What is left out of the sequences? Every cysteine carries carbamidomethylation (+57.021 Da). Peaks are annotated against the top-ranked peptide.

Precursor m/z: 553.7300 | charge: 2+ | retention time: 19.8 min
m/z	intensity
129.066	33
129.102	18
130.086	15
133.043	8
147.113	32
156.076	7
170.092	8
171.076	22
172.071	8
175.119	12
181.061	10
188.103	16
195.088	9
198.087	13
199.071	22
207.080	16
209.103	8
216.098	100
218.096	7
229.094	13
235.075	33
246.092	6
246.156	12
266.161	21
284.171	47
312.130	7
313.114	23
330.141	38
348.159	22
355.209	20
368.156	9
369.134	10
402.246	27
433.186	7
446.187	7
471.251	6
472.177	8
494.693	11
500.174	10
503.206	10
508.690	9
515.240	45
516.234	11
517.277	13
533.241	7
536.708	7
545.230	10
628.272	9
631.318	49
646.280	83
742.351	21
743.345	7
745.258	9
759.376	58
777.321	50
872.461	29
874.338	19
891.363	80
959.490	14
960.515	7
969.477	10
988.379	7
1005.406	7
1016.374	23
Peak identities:
mz,ion
129.10,y1-H2O
130.09,y1-NH3
133.04,imm(C(cam))
147.11,y1
188.10,a2
198.09,b2-H2O
199.07,b2-NH3
209.10,int AH
216.10,b2
218.10,int NM-CO
229.09,int NN
246.09,int NM
266.16,y2-H2O
284.17,y2
312.13,b3-H2O
313.11,b3-NH3
330.14,b3
355.21,y3
369.13,int CAH
446.19,y7(2+)
494.69,y8-NH3(2+)
500.17,int MCAH
503.21,y8(2+)
515.24,y4
646.28,y5
777.32,y6
874.34,y7-NH3
891.36,y7
988.38,y8-NH3
1005.41,y8
Sequence: TNNMMCAHK
Conf.: 0.99
Modified residues: only the fixed ones
Monoisotopic mass: 1105.4467 Da
Precursor error: -1.1 ppm
Intensity explained: 58%
Bonds covered: 8 of 8
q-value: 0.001
Organism: Dicentrarchus labrax
Order not fixed by the main ion series: none

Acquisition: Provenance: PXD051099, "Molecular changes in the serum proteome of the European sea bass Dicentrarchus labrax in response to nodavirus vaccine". The specimen is from Dicentrarchus labrax. Recorded for this sample: material: blood serum. Digestion protease: trypsin. What were the spectra measured on? Orbitrap Exploris 480.